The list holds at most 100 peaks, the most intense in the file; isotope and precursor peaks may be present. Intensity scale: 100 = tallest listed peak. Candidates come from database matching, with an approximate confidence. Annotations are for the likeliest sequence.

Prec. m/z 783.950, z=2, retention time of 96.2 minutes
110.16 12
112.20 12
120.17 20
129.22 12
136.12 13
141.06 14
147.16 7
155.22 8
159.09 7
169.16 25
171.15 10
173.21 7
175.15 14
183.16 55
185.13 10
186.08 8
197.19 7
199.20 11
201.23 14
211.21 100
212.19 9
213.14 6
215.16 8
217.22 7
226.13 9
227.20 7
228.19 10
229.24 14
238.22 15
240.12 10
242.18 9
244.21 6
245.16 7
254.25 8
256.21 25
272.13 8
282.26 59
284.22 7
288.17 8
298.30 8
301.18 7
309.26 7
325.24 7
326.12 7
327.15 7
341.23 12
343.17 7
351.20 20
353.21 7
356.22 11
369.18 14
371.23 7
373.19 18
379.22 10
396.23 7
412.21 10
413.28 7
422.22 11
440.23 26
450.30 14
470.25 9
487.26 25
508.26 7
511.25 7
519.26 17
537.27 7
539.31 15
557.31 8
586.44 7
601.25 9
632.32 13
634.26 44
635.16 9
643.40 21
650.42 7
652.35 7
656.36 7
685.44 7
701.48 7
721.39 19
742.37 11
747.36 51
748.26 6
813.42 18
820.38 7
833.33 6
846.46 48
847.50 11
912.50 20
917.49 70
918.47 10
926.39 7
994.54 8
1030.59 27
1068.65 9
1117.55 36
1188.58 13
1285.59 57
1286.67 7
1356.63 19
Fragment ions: 112.20 (a1) | 120.17 (Imm-F) | 175.15 (y1) | 183.16 (a2) | 211.21 (b2) | 254.25 (a3) | 282.26 (b3) | 351.20 (a4) | 356.22 (y3-NH3) | 373.19 (y3) | 379.22 (b4) | 422.22 (a5) | 450.30 (b5) | 470.25 (y4-NH3) | 487.26 (y4) | 519.26 (b6-H2O) | 537.27 (b6) | 632.32 (b7-H2O) | 634.26 (y5) | 635.16 (y5 13C) | 643.40 (y12(2+)) | 650.42 (b7) | 721.39 (b8) | 747.36 (y6) | 748.26 (y6 13C) | 820.38 (b9) | 846.46 (y7) | 847.50 (y7 13C) | 917.49 (y8) | 918.47 (y8 13C) | 1030.59 (y9) | 1117.55 (y10) | 1188.58 (y11) | 1285.59 (y12) | 1286.67 (y12 13C) | 1356.63 (y13)
Sequences that fit:
- (+26)-IAAPASLAVLFNPTR (confidence 85%)
- none of these (confidence 15%)
Calculated monoisotopic mass: 1565.8930 Da
Share of listed intensity explained: 59%
Backbone bonds with an ion: 12 of 14
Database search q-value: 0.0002
Residues the ladder does not order: I1-A2, P13-T14

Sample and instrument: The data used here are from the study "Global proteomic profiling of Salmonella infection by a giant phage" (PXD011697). The sample originates from Salmonella phage SPN3US. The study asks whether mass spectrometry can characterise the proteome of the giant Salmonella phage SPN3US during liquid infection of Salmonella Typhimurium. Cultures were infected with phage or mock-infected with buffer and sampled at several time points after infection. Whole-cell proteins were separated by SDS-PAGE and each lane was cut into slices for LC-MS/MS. Experimental condition: material: cells; medium: M9CA medium with glucose. The digestion used trypsin. Instrument = Orbitrap Fusion Lumos. Low-resolution MS/MS; allow 0.5 m/z on fragment masses.